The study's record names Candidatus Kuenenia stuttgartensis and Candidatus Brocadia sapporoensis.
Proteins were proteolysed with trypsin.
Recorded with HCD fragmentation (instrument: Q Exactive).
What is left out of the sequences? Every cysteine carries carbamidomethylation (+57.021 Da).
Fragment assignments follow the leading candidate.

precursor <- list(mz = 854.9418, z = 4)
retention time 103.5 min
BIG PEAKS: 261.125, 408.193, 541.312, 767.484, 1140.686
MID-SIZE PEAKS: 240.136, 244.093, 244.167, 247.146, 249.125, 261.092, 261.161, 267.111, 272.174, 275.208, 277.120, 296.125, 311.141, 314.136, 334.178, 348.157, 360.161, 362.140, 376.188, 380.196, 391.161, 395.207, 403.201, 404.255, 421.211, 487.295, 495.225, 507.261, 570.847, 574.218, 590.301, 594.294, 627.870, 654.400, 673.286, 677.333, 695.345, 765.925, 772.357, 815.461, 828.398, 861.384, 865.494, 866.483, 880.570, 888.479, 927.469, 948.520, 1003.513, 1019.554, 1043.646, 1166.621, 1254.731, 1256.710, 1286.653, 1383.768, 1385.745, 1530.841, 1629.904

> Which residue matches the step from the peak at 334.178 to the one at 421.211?
The difference is 87.033, which corresponds to serine (S), residue mass 87.032.

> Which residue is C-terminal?
Lysine, K.

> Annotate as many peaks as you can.
y2 +KK = 275.208; y3 +E = 404.255; y4 +H = 541.312; y5 +I = 654.400; y6 +L = 767.484; y7 +I = 880.570; y9 +PY = 1140.686; y9^2+ = 570.847; y10 +N = 1254.731; y10^2+ = 627.870; y11 +E = 1383.768; y12 +F = 1530.841; y12^2+ = 765.925; y13 +V = 1629.904; y13^2+ = 815.461; b3 +GYL = 334.178; b4 +S = 421.211; b7 +PYF = 828.398; b8 +V = 927.469; y22-NH3^2+ = 1286.653; b4-H2O = 403.201; int EN = 244.093; int FV = 247.146; int FE-CO = 249.125; int ME = 261.092; int PY = 261.125; int HE = 267.111; int FE = 277.120; int PDT-H2O = 296.125; int YF = 311.141; int PDT = 314.136; int SPY = 348.157; int MEV = 360.161; int TME = 362.140; int VFE = 376.188; int IHE = 380.196; int FEN = 391.161; int HEK = 395.207; int PYF = 408.193; int PYIL = 487.295; int SPYF = 495.225; int PYFV = 507.261; int PDTME = 574.218; int PYFVTS = 695.345

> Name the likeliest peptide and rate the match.
GYLSPYFVTSPDTMEVVFENPYILIHEKK - 99%

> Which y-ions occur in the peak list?
y2, y3, y4, y5, y6, y7, y9, y10, y11, y12 and y13.

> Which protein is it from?
Chaperonin GroEL (groEL, Q1PZK4, Kuenenia stuttgartiensis), residues 198 to 226.